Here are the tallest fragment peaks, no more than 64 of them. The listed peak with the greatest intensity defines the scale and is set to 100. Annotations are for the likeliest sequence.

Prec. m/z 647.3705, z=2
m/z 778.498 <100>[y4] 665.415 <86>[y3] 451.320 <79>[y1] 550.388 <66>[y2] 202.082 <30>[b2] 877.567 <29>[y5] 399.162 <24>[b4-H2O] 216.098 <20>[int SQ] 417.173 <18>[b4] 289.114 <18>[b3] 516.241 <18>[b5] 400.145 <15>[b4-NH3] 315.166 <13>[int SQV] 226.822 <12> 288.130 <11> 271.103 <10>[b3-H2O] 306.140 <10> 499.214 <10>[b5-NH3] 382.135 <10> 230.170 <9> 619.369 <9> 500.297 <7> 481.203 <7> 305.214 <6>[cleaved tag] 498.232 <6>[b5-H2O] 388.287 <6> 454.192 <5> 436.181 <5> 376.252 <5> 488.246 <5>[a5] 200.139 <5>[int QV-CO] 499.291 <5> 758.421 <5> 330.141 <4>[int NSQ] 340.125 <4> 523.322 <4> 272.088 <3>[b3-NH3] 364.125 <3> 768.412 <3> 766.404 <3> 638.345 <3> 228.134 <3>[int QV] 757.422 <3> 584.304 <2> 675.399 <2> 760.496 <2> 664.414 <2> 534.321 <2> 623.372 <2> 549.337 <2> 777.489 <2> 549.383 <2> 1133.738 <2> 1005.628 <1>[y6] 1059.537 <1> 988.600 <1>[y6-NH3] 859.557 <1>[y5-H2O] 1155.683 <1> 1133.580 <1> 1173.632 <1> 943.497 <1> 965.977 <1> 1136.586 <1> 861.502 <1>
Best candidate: SNSQVIDVK[TMTpro]
How sure: 99%
PTMs: a TMTpro tag on K9; Calculated mass: 1292.7261 Da; Intensity explained: 79%; Backbone bonds with an ion: 7 of 8; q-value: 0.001; Protein's organism: Bdellovibrio bacteriovorus; Order not fixed by the main ion series: S1-N2

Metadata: enzyme=trypsin. Instrument for these spectra: Orbitrap Fusion Lumos.